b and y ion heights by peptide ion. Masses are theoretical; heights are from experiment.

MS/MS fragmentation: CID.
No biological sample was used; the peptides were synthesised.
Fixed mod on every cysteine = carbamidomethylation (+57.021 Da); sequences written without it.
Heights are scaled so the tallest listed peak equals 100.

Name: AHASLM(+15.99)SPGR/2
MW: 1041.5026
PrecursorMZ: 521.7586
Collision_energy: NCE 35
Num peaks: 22
175.119 3 y1
209.103 55 b2
232.140 1 y2
280.140 27 b3
314.150 11 b6²⁺
329.193 7 y3
338.676 1 y6²⁺
367.172 6 b4
416.225 15 y4
417.711 4 y8²⁺
434.703 2 b9²⁺
480.257 16 b5
486.240 28 y9²⁺
563.261 16 y5
627.292 9 b6
676.345 12 y6
714.324 4 b7
763.377 38 y7
811.377 1 b8
834.414 100 y8
868.398 3 b9
971.473 1 y9

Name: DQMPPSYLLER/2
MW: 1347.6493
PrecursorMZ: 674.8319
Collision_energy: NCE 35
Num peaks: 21
244.093 86 b2
304.162 1 y2
347.200 2 y5²⁺
375.133 9 b3
417.246 3 y3
439.243 7 y7²⁺
472.186 9 b4
530.330 26 y4
553.289 11 y9²⁺
569.239 68 b5
617.318 16 y10²⁺
656.271 100 b6
693.393 3 y5
780.425 15 y6
819.334 7 b7
877.478 5 y7
932.418 5 b8
974.531 7 y8
1045.502 1 b9
1105.571 17 y9
1174.545 9 b10

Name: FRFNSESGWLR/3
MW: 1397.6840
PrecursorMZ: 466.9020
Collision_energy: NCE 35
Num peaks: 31
175.119 4 y1
226.126 1 b3²⁺
237.645 3 y3²⁺
266.156 6 y4²⁺
283.148 2 b4²⁺
288.203 15 y2
304.177 5 b2
309.672 40 y5²⁺
326.664 8 b5²⁺
374.193 6 y6²⁺
391.185 70 b6²⁺
417.709 10 y7²⁺
434.701 43 b7²⁺
451.245 3 b3
474.282 21 y3
531.304 46 y4
548.265 5 y9²⁺
556.251 6 b9²⁺
565.288 8 b4
612.793 6 b10²⁺
618.336 100 y5
626.315 1 y10²⁺
652.320 7 b5
747.378 3 y6
781.363 19 b6
834.410 1 y7
868.395 2 b7
925.416 1 b8
948.453 1 y8
1095.522 1 y9
1111.496 1 b9

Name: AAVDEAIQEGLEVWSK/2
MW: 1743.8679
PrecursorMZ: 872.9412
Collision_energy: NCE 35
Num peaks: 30
357.177 5 b4
420.224 78 y3
474.245 1 y8²⁺
486.219 7 b5
519.293 57 y4
538.275 1 y9²⁺
557.257 29 b6
594.817 6 y10²⁺
630.335 4 y11²⁺
648.335 55 y5
670.341 53 b7
752.370 13 y13²⁺
761.419 24 y6
798.399 31 b8
801.904 25 y14²⁺
818.441 100 y7
837.423 8 y15²⁺
927.442 43 b9
947.483 78 y8
984.463 14 b10
1075.542 90 y9
1097.547 34 b11
1188.626 48 y10
1226.590 47 b12
1259.663 22 y11
1325.658 74 b13
1388.706 8 y12
1503.733 8 y13
1511.738 40 b14
1598.770 7 b15

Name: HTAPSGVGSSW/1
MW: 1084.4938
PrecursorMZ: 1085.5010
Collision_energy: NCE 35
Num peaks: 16
310.151 1 b3
379.161 1 y3
407.204 1 b4
436.183 1 y4
494.236 3 b5
535.251 2 y5
551.257 2 b6
592.273 5 y6
650.326 12 b7
679.305 2 y7
707.347 5 b8
776.357 100 y8
794.379 7 b9
847.394 44 y9
881.411 17 b10
948.442 7 y10

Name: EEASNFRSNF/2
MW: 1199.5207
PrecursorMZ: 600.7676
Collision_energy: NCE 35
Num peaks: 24
166.086 1 y1
259.092 16 b2
280.129 11 y2
330.130 7 b3
335.669 1 y5²⁺
367.161 25 y3
392.690 3 y6²⁺
417.162 4 b4
436.206 14 y7²⁺
461.207 1 b8²⁺
471.725 44 y8²⁺
518.228 29 b9²⁺
523.262 96 y4
531.205 8 b5
536.246 3 y9²⁺
670.331 100 y5
678.273 7 b6
784.374 70 y6
834.374 15 b7
871.406 52 y7
921.406 6 b8
942.443 55 y8
1035.449 5 b9
1071.485 1 y9

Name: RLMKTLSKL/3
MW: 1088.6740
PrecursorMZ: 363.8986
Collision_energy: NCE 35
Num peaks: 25
132.102 5 y1
174.118 1 y3²⁺
201.120 1 b3²⁺
230.660 3 y4²⁺
260.197 3 y2
265.168 3 b4²⁺
270.192 3 b2
281.184 21 y5²⁺
315.691 12 b5²⁺
345.231 2 y6²⁺
347.229 28 y3
372.233 1 b6²⁺
401.233 22 b3
410.752 1 y7²⁺
415.749 2 b7²⁺
460.313 27 y4
467.294 1 y8²⁺
479.797 57 b8²⁺
529.328 100 b4
561.361 14 y5
630.376 1 b5
689.456 1 y6
743.460 1 b6
820.496 1 y7
830.492 1 b7

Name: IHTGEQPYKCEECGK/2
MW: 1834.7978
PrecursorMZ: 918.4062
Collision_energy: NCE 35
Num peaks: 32
352.198 4 b3
364.165 11 y3
463.722 1 b8²⁺
493.208 10 y4
537.223 1 y8²⁺
538.262 10 b5
585.750 2 y9²⁺
622.250 7 y5
649.779 9 y10²⁺
666.321 41 b6
714.300 2 y11²⁺
736.827 6 b12²⁺
742.811 1 y12²⁺
763.373 2 b7
782.281 31 y6
793.335 56 y13²⁺
816.843 7 b13²⁺
845.353 13 b14²⁺
861.864 32 y14²⁺
910.376 46 y7
926.437 5 b8
1054.532 16 b9
1073.439 3 y8
1170.492 100 y9
1214.562 1 b10
1298.550 15 y10
1343.605 20 b11
1427.593 2 y11
1472.647 13 b12
1484.615 29 y12
1585.662 27 y13
1689.700 1 b14

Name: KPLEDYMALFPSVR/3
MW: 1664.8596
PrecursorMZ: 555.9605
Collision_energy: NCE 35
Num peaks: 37
170.123 1 b3²⁺
175.119 1 y1
181.113 1 y3²⁺
226.155 1 b2
229.640 7 y4²⁺
234.644 1 b4²⁺
274.187 1 y2
292.158 1 b5²⁺
303.174 7 y5²⁺
339.239 1 b3
359.716 2 y6²⁺
361.219 3 y3
373.690 1 b6²⁺
395.235 2 y7²⁺
439.210 1 b7²⁺
458.272 64 y4
468.282 2 b4
474.728 7 b8²⁺
531.270 27 b9²⁺
542.286 1 y9²⁺
583.309 1 b5
599.800 1 y10²⁺
605.341 100 y5
653.331 2 b11²⁺
664.321 1 y11²⁺
696.847 1 b12²⁺
718.425 6 y6
746.372 2 b6
746.381 2 b13²⁺
769.390 1 y13²⁺
789.462 2 y7
877.412 2 b7
920.502 1 y8
948.450 5 b8
1061.534 5 b9
1083.566 1 y9
1208.602 2 b10

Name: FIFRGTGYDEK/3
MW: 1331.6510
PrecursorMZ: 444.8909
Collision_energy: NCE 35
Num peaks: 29
147.113 1 y1
196.095 1 y3²⁺
261.160 8 b2
276.155 6 y2
282.668 1 b4²⁺
306.137 1 y5²⁺
311.179 1 b5²⁺
356.661 1 y6²⁺
361.703 1 b6²⁺
385.172 1 y7²⁺
391.182 1 y3
408.228 1 b3
463.222 1 y8²⁺
471.745 1 b8²⁺
529.259 6 b9²⁺
536.757 100 y9²⁺
554.246 1 y4
564.329 1 b4
593.299 8 y10²⁺
593.780 8 b10²⁺
611.267 1 y5
621.351 1 b5
712.315 1 y6
722.398 1 b6
769.336 1 y7
779.420 1 b7
942.483 1 b8
1057.510 1 b9
1072.506 1 y9

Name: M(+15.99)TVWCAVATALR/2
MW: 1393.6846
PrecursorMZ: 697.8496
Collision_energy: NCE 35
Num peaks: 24
249.090 23 b2
288.203 10 y2
348.159 27 b3
351.219 3 y7²⁺
359.240 13 y3
431.234 10 y8²⁺
460.288 24 y4
524.274 5 y9²⁺
531.325 46 y5
534.238 30 b4
573.808 4 y10²⁺
624.332 7 y11²⁺
630.393 20 y6
701.430 2 y7
765.306 20 b6
861.461 40 y8
864.374 24 b7
935.411 12 b8
1036.459 7 b9
1047.540 100 y9
1107.496 4 b10
1146.609 24 y10
1220.580 9 b11
1247.656 2 y11

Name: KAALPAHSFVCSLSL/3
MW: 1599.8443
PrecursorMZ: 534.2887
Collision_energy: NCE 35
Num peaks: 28
200.139 1 b2
219.134 18 y2
241.160 1 b5²⁺
271.176 1 b3
332.218 1 y3
345.208 1 b7²⁺
384.261 1 b4
388.724 1 b8²⁺
419.250 2 y4
462.259 2 b9²⁺
481.313 5 b5
511.793 6 b10²⁺
525.258 7 y9²⁺
552.350 1 b6
579.281 1 y5
591.808 6 b11²⁺
609.303 1 y11²⁺
635.324 7 b12²⁺
665.845 1 y12²⁺
678.349 3 y6
689.409 1 b7
691.866 66 b13²⁺
701.363 1 y13²⁺
735.382 100 b14²⁺
776.441 1 b8
825.417 1 y7
912.450 1 y8
923.510 1 b9

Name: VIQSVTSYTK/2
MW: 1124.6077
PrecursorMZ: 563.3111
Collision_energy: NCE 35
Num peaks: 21
213.160 25 b2
248.160 3 y2
300.155 1 y5²⁺
341.218 24 b3
349.690 1 y6²⁺
393.206 1 y7²⁺
411.224 8 y3
428.250 6 b4
457.235 58 y8²⁺
498.256 21 y4
513.777 7 y9²⁺
527.319 19 b5
599.304 65 y5
628.366 11 b6
698.372 12 y6
715.398 2 b7
785.404 59 y7
878.462 2 b8
913.463 100 y8
979.509 5 b9
1026.547 1 y9

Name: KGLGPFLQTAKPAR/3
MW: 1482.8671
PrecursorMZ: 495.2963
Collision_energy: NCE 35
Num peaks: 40
150.108 1 b3²⁺
172.108 1 y3²⁺
175.119 2 y1
186.124 1 b2
236.156 1 y4²⁺
246.156 1 y2
271.674 1 y5²⁺
299.208 1 b3
300.679 1 b6²⁺
322.198 3 y6²⁺
343.209 20 y3
356.229 2 b4
357.221 2 b7²⁺
386.227 2 y7²⁺
421.250 1 b8²⁺
442.769 3 y8²⁺
453.282 1 b5
471.304 11 y4
507.293 1 b10²⁺
516.303 1 y9²⁺
542.341 10 y5
564.830 10 y10²⁺
571.340 1 b11²⁺
593.341 18 y11²⁺
600.350 7 b6
619.866 1 b12²⁺
643.389 15 y6
649.883 18 y12²⁺
655.385 1 b13²⁺
678.393 100 y13²⁺
713.434 5 b7
771.447 6 y7
841.493 3 b8
884.531 1 y8
942.541 1 b9
1013.578 4 b10
1031.600 1 y9
1128.652 1 y10
1141.673 1 b11
1185.674 1 y11